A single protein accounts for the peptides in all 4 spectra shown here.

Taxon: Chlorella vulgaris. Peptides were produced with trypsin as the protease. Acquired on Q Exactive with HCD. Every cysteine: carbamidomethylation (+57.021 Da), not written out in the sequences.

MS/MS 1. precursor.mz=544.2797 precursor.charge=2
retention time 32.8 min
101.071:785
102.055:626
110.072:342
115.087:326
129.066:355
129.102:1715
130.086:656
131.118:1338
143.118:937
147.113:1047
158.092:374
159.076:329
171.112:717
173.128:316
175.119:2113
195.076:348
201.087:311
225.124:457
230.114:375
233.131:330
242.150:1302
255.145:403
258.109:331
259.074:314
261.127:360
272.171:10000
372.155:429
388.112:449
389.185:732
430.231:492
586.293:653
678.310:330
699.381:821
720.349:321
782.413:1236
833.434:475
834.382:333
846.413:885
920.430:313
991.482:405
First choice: LQM[+15.9949]LAQDPR (99%)
Labelled peaks:
Q immonium 101.071
y1-NH3 158.092
y1 175.119
b2-NH3 225.124
M[+15.9949]L-CO internal 233.131
b2 242.150
y2-NH3 255.145
M[+15.9949]L internal 261.127
y2 272.171
b3-NH3 372.155
b3 389.185
y5 586.293
y6 699.381
y7-CH4SO 782.413
y7 846.413

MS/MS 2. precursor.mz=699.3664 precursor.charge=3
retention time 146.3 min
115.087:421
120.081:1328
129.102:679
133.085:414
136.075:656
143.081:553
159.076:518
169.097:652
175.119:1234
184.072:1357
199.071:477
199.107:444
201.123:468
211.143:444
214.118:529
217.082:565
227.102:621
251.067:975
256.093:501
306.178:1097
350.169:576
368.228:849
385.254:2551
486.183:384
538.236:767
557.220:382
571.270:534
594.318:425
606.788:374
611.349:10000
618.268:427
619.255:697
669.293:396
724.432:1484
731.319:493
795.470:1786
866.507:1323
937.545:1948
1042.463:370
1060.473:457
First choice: GTDTEAGVLDTVAAAIPEPLR (99%)
Labelled peaks:
AA-CO internal 115.087
AA internal 143.081
b2 159.076
y1 175.119
TD-H2O internal 199.071
PE-CO internal 199.107
TV internal 201.123
IP internal 211.143
AAA internal 214.118
TD internal 217.082
PE internal 227.102
b3-H2O 256.093
y5++ 306.178
y3-NH3 368.228
y3 385.254
b5-H2O 486.183
b6-H2O 557.220
y5-NH3 594.318
y5 611.349
y6 724.432
b8 731.319
y7 795.470
y8 866.507
y9 937.545
b11-H2O 1042.463
b11 1060.473

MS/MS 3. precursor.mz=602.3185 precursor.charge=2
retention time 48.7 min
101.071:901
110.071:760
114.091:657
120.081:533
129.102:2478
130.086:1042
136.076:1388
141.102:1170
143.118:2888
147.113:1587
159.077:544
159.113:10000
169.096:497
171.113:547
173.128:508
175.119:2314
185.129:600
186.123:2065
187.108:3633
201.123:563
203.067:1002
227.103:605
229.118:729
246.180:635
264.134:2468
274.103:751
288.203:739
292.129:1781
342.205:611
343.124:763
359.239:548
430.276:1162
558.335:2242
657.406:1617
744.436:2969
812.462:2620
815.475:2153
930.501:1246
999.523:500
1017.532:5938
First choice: SVSDASVQAAIR (99%)
Labelled peaks:
Q immonium 101.071
AS internal 159.077
a2 159.113
b2-H2O 169.096
y1 175.119
AI internal 185.129
b2 187.108
SD internal 203.067
SDA internal 274.103
y2 288.203
y3 359.239
y4 430.276
y5 558.335
y6 657.406
y7 744.436
y8 815.475
y9 930.501
y10-H2O 999.523
y10 1017.532

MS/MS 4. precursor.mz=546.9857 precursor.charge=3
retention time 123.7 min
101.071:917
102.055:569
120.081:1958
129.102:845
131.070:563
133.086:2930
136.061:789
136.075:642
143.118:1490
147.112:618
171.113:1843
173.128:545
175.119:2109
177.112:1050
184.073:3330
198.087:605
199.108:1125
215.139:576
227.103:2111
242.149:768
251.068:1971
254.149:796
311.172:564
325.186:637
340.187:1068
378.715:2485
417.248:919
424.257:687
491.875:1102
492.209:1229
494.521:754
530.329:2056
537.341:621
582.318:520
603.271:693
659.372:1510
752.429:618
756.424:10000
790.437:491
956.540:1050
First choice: VALGTLQSLPEIIER (99%)
Labelled peaks:
Q immonium 101.071
E immonium 102.055
a2 143.118
b2 171.113
y1 175.119
PE-CO internal 199.108
TL internal 215.139
PE internal 227.103
LQ internal 242.149
LPE internal 340.187
y6++ 378.715
y3 417.248
b5-H2O 424.257
y4 530.329
b6-H2O 537.341
y5 659.372
b8-H2O 752.429
y6 756.424
y8 956.540

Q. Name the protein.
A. Uncharacterized protein (D9Q98_010144, A0A9D4YWD8).

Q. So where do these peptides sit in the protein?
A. VALGTLQSLPEIIER (65-79), LQMLAQDPR (87-95), GTDTEAGVLDTVAAAIPEPLR (119-139), SVSDASVQAAIR (285-296).

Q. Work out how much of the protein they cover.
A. 18% of the protein: 57 of 310 residues.